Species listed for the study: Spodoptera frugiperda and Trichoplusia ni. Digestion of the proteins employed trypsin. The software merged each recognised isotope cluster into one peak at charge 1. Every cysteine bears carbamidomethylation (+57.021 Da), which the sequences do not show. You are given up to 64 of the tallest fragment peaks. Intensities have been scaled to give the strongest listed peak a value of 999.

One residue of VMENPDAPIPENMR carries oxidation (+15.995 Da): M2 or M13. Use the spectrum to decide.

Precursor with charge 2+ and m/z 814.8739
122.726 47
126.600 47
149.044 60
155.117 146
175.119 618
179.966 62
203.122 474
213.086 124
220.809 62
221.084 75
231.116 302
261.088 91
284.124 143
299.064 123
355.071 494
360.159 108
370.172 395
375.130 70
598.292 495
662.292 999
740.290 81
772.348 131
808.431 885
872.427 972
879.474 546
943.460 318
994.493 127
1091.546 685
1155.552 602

Compatible with y5 at 662.292, y7 at 872.427 and y10 at 1155.552: M13. Not compatible: M2. The modification is assigned to M13: VMENPDAPIPENM(ox)R.

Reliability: very high, 99%
Peak labels:
m/z 662.292: y5
m/z 872.427: y7
m/z 808.431: y7-CH4SO
m/z 1091.546: y10-CH4SO
m/z 175.119: y1
m/z 1155.552: y10
m/z 879.474: y8-CH4SO
m/z 598.292: y5-CH4SO
m/z 203.122: a2
m/z 943.460: y8
m/z 231.116: b2
m/z 284.124: int PDA
m/z 994.493: y9-CH4SO
m/z 213.086: int PD
m/z 360.159: b3
m/z 261.088: int ME
m/z 740.290: b7-NH3
m/z 375.130: int MEN